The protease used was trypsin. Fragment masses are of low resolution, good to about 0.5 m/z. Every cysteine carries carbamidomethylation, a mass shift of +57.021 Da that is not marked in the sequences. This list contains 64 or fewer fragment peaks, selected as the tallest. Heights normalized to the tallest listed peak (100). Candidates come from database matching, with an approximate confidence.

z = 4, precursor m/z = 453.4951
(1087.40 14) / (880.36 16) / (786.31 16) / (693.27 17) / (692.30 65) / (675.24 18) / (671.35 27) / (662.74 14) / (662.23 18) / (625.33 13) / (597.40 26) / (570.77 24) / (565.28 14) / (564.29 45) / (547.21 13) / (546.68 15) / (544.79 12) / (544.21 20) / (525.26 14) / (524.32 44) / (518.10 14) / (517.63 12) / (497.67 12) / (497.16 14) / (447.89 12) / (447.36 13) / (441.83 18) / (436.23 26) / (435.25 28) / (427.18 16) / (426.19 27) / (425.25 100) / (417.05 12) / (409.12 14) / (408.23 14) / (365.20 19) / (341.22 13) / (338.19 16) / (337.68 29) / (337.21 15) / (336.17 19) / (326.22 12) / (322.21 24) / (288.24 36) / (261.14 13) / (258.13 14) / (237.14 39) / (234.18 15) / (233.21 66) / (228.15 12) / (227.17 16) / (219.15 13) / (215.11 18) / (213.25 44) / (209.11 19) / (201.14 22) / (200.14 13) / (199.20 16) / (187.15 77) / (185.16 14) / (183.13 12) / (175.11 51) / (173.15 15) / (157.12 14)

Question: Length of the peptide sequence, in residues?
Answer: 15 amino acid residues.

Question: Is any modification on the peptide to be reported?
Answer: No reportable modification.

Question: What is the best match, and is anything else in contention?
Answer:
1) FIKVHVGDEDFVHLR (confidence 99%)

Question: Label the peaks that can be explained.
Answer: 157.12 = y1-H2O; 175.11 = y1; 213.25 = y3^2; 233.21 = a2; 261.14 = b2; 288.24 = y2; 336.17 = y5^2; 408.23 = y3-NH3; 425.25 = y3; 426.19 = y3 iso1; 524.32 = y4; 525.26 = y4 iso1; 544.21 = y9^2; 570.77 = b10^2; 597.40 = a5; 625.33 = b5; 662.23 = y11^2; 671.35 = y5; 786.31 = y6

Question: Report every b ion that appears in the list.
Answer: b2, b5 and b10.

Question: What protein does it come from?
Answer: Cystatin-B (CSTB, P04080), residues 54 to 68.

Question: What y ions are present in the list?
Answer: y1, y2, y3, y4, y5, y6, y9 and y11.

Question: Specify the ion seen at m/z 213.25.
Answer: At m/z 213.25 the ion is y3^2, which denotes the last 3 residues (HLR), charge 2+.